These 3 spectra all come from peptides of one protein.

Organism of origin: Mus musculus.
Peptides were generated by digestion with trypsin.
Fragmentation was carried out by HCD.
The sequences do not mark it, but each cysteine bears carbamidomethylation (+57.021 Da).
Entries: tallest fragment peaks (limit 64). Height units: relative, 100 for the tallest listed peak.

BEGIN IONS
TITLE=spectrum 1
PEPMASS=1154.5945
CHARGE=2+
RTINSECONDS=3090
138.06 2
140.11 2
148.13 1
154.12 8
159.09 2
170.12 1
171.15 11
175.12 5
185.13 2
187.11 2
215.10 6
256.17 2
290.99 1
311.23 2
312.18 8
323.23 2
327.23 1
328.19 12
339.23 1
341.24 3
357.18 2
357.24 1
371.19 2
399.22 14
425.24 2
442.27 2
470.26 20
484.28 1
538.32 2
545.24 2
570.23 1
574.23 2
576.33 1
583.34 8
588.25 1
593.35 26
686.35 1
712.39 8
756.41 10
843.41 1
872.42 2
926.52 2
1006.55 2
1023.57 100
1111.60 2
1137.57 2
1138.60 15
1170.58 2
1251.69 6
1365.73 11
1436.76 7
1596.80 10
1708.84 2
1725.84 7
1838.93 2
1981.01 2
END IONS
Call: DVLAALECANIDPGLYPAIHR
Certainty: 99%
Identified fragments:
175.12: y1
185.13: internal LA
187.11: a2
215.10: b2
256.17: internal LAA
312.18: y2
328.19: b3
399.22: b4
442.27: a5
470.26: b5
576.33: y5-NH3
583.34: b6
593.35: y5
712.39: b7
756.41: y6
872.42: b8
926.52: y8
1006.55: y9-NH3
1023.57: y9
1138.60: y10
1170.58: b11
1251.69: y11
1365.73: y12
1436.76: y13
1596.80: y14
1725.84: y15
1838.93: y16
1981.01: y18

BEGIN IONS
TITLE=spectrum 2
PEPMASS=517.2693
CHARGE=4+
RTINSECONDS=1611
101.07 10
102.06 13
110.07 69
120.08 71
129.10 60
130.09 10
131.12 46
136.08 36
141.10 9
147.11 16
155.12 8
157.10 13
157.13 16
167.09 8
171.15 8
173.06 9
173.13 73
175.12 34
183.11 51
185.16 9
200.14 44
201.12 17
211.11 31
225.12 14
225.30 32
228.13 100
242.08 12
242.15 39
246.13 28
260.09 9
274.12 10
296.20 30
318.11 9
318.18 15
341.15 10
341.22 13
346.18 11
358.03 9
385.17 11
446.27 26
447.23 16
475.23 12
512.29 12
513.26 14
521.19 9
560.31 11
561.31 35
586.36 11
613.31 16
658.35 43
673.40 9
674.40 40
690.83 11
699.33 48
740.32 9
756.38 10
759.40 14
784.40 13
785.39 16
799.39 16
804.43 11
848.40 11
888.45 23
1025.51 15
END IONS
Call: LNLQSLGDSLHETPDKNGK
Certainty: 99%
Identified fragments:
101.07: Q immonium
102.06: E immonium
110.07: H immonium
129.10: y1-H2O
130.09: y1-NH3
147.11: y1
200.14: a2
211.11: b2-NH3
228.13: b2
242.08: internal GDS-H2O
260.09: internal GDS
318.18: y3
341.22: b3
446.27: y4
513.26: y9++
613.31: y11++
658.35: y6
690.83: y13-NH3++
699.33: y13++
759.40: y7
799.39: y15++
888.45: y8
1025.51: y9

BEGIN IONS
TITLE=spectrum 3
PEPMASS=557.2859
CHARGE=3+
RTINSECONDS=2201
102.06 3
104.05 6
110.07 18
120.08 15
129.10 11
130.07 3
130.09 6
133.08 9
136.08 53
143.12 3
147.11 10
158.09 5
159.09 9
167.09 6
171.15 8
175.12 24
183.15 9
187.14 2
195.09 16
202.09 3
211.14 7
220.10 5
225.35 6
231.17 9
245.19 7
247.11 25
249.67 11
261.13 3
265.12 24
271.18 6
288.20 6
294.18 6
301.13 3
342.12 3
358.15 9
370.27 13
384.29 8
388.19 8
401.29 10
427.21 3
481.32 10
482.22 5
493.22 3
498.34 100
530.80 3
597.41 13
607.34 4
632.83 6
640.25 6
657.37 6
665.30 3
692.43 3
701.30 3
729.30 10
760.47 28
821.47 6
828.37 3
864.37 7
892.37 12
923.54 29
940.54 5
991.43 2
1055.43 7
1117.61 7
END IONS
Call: EYLM(ox)GHYYVPLLR
Certainty: 99%
Identified fragments:
102.06: a1
110.07: H immonium
136.08: Y immonium
158.09: y1-NH3
167.09: internal GH-CO
175.12: y1
183.15: internal PL-CO
195.09: internal GH
211.14: internal PL
249.67: y4++
261.13: internal LM(ox)
265.12: a2
271.18: y2-NH3
288.20: y2
301.13: internal HY
342.12: internal M(ox)GH
358.15: internal GHY
388.19: b3-H2O
401.29: y3
481.32: y4-NH3
498.34: y4
530.80: y8++
597.41: y5
632.83: y10++
729.30: b6-H2O
760.47: y6
892.37: b7-H2O
923.54: y7
1055.43: b8-H2O
1117.61: y9

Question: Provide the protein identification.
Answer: Ankyrin repeat and LEM domain-containing protein 2 (Ankle2, Q6P1H6).

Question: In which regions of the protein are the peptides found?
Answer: EYLMGHYYVPLLR (478-490), LNLQSLGDSLHETPDKNGK (751-769), DVLAALECANIDPGLYPAIHR (857-877).

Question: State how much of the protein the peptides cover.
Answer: covered=53; length=964 residues; coverage=5%